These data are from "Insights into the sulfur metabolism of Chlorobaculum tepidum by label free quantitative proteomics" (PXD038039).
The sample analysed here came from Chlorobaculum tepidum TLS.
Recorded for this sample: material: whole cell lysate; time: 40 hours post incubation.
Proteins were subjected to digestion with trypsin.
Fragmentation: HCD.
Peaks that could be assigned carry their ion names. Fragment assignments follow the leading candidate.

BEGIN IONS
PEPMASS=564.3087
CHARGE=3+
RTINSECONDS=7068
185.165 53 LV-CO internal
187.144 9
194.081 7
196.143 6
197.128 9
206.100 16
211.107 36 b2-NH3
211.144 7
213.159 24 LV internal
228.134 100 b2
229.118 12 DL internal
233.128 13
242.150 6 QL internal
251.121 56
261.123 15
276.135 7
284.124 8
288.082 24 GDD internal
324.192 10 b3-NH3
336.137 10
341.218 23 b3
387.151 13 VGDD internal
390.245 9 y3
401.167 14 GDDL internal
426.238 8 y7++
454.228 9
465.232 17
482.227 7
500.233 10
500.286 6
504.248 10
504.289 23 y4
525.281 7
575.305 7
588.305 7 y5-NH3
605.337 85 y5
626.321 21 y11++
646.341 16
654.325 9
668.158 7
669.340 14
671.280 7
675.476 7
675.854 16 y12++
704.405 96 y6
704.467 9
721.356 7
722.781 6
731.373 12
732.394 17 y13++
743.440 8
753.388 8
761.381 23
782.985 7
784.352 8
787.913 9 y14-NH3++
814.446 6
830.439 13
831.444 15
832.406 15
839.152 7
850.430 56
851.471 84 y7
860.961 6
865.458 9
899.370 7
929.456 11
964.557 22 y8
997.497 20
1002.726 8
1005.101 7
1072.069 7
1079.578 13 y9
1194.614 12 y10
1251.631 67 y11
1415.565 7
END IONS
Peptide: VQLVGDDLFVTNSKR
Certainty: near certain
Modifications: none
Bond coverage: 11 of 14
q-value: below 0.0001
Another precursor seems to contribute: MFGFAVEAEK (2+), giving 336.14 is b3; 575.31 is y5; 646.34 is y6; 850.43 is y8; 997.50 is y9